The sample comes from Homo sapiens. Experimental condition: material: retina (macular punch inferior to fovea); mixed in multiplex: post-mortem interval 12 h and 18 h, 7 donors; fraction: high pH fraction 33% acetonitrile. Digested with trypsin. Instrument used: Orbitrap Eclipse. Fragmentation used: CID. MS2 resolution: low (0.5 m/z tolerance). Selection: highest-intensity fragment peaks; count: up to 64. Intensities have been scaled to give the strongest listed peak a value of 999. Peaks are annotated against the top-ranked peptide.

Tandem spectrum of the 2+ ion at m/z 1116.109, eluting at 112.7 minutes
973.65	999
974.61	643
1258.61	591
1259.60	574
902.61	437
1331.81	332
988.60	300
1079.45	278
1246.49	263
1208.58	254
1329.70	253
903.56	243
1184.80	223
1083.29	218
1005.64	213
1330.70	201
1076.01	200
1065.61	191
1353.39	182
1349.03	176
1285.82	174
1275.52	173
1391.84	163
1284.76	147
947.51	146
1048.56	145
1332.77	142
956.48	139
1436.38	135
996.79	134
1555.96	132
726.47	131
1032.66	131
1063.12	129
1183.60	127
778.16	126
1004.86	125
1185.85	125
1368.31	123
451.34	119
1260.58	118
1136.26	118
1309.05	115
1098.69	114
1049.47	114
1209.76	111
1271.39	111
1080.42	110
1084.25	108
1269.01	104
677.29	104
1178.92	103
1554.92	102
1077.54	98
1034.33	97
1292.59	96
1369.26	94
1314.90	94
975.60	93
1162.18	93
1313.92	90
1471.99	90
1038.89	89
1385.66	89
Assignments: y6 = 677.29; y9 = 947.51; y10 = 1048.56; y12 = 1258.61; y13 = 1329.70; b6 = 902.61; b7 = 973.65; b10 = 1284.76; b13 = 1554.92; b6 13C = 903.56; b7 13C = 974.61; y10 13C = 1049.47; y12 13C = 1259.60; y13 13C = 1330.70
Ranking:
#1 (tmtpro)-LALSNVAPLTGNVYSGFGF: moderate